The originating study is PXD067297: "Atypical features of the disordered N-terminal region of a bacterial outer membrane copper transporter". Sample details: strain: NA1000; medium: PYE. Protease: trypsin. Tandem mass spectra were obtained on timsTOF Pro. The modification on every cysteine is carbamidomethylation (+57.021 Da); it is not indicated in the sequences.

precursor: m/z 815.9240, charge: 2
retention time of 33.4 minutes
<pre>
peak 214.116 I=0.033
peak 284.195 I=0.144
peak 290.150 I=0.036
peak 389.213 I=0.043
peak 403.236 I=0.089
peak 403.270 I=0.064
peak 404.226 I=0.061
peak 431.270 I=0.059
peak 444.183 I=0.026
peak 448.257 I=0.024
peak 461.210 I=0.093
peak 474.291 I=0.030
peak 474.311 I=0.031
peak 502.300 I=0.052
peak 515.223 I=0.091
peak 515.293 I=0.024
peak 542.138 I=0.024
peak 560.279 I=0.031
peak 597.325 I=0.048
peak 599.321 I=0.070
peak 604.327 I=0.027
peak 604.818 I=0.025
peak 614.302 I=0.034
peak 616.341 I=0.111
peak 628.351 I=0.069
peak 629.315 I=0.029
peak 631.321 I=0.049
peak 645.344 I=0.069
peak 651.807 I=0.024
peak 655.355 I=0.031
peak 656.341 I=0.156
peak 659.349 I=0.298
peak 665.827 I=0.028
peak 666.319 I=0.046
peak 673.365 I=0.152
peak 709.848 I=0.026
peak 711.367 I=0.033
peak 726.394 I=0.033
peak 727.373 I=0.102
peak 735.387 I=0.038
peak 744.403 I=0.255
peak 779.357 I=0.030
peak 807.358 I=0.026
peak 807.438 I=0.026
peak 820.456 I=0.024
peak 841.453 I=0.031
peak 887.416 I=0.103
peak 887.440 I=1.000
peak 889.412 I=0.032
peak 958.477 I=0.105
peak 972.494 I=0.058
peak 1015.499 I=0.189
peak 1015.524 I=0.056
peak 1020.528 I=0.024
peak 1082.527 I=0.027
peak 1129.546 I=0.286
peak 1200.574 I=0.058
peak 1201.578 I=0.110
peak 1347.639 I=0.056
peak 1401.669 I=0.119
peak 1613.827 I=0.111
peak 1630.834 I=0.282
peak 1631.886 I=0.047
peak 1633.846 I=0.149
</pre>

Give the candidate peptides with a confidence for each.
IVAFANGAPMPSAQTR
Posterior probability: 0.99

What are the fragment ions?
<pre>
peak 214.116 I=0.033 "?"
peak 284.195 I=0.144 "b3"
peak 290.150 I=0.036 "AFA internal"
peak 389.213 I=0.043 "?"
peak 403.236 I=0.089 "?"
peak 403.270 I=0.064 "a4"
peak 404.226 I=0.061 "y3"
peak 431.270 I=0.059 "b4"
peak 444.183 I=0.026 "?"
peak 448.257 I=0.024 "?"
peak 461.210 I=0.093 "?"
peak 474.291 I=0.030 "?"
peak 474.311 I=0.031 "?"
peak 502.300 I=0.052 "b5"
peak 515.223 I=0.091 "?"
peak 515.293 I=0.024 "?"
peak 542.138 I=0.024 "?"
peak 560.279 I=0.031 "?"
peak 597.325 I=0.048 "?"
peak 599.321 I=0.070 "b6-NH3"
peak 604.327 I=0.027 "?"
peak 604.818 I=0.025 "?"
peak 614.302 I=0.034 "?"
peak 616.341 I=0.111 "b6"
peak 628.351 I=0.069 "?"
peak 629.315 I=0.029 "?"
peak 631.321 I=0.049 "?"
peak 645.344 I=0.069 "?"
peak 651.807 I=0.024 "?"
peak 655.355 I=0.031 "b7-H2O"
peak 656.341 I=0.156 "b7-NH3"
peak 659.349 I=0.298 "y6"
peak 665.827 I=0.028 "y13-NH3++"
peak 666.319 I=0.046 "?"
peak 673.365 I=0.152 "b7"
peak 709.848 I=0.026 "y14++"
peak 711.367 I=0.033 "?"
peak 726.394 I=0.033 "b8-H2O"
peak 727.373 I=0.102 "b8-NH3"
peak 735.387 I=0.038 "?"
peak 744.403 I=0.255 "b8"
peak 779.357 I=0.030 "?"
peak 807.358 I=0.026 "?"
peak 807.438 I=0.026 "?"
peak 820.456 I=0.024 "?"
peak 841.453 I=0.031 "b9"
peak 887.416 I=0.103 "?"
peak 887.440 I=1.000 "y8"
peak 889.412 I=0.032 "?"
peak 958.477 I=0.105 "y9"
peak 972.494 I=0.058 "b10"
peak 1015.499 I=0.189 "y10"
peak 1015.524 I=0.056 "?"
peak 1020.528 I=0.024 "?"
peak 1082.527 I=0.027 "?"
peak 1129.546 I=0.286 "y11"
peak 1200.574 I=0.058 "y12"
peak 1201.578 I=0.110 "?"
peak 1347.639 I=0.056 "y13"
peak 1401.669 I=0.119 "y14-NH3"
peak 1613.827 I=0.111 "?"
peak 1630.834 I=0.282 "p"
peak 1631.886 I=0.047 "?"
peak 1633.846 I=0.149 "?"
</pre>

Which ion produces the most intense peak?
The peak at m/z 887.440 is assigned to y8, which represents the last 8 residues (PMPSAQTR), charge 1+.

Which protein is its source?
Polyphosphate kinase (ppk1, A0A0H3C7E3), residues 620 to 635.

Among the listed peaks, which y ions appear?
y3, y6, y8, y9, y10, y11, y12, y13 and y14.

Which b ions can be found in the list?
b3, b4, b5, b6, b7, b8, b9 and b10.